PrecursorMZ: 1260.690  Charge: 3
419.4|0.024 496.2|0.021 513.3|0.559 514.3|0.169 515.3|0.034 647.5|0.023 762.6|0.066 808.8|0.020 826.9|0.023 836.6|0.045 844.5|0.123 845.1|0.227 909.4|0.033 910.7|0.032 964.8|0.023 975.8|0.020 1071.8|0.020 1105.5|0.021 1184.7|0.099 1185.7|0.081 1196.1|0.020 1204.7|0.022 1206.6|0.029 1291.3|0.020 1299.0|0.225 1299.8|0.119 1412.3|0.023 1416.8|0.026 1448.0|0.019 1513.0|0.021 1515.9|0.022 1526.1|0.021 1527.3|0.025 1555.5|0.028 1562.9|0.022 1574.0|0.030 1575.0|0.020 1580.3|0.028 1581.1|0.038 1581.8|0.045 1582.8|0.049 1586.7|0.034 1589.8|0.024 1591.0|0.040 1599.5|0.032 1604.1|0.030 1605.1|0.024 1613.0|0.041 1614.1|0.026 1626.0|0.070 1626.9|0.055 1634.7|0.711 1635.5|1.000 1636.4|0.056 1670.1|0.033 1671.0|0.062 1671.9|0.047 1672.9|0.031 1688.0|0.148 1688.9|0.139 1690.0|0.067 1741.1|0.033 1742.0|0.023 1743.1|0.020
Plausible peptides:
#1 [iTRAQ8plex]-RATEQLQTALRDPAALPALC[Carbamidomethyl]DLLASATDPQIR 90%
PTMs: an iTRAQ 8-plex tag on the N-terminus and carbamidomethylation on C20
Chemical formula: C155[13C]7H275N48[15N]O52S
Matched intensity: 49%
Fragment matches: {"b28²⁺": 1634.7, "y4": 513.3, "b21²⁺": 1299.0, "y4 M+1": 514.3, "b12": 1688.0, "b12 M+1": 1688.9, "b12²⁺ or y24-H2O³⁺": 844.5, "y11": 1184.7, "y11 M+1": 1185.7, "b4": 762.6, "b12-NH3": 1671.0, "b12-NH3 M+1": 1671.9, "b12-H2O": 1670.1, "y16": 1741.1, "b10": 1416.8, "y16 M+1": 1742.0, "y10": 1071.8}

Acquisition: The sample was prepared from Rattus rattus. Conditions of this sample: material: INS-1E insulinoma cells; strain: INS-1E. enzyme=trypsin. Run on LTQ Orbitrap Velos, fragmented with CID. Fragment masses are of low resolution, good to about 0.5 m/z.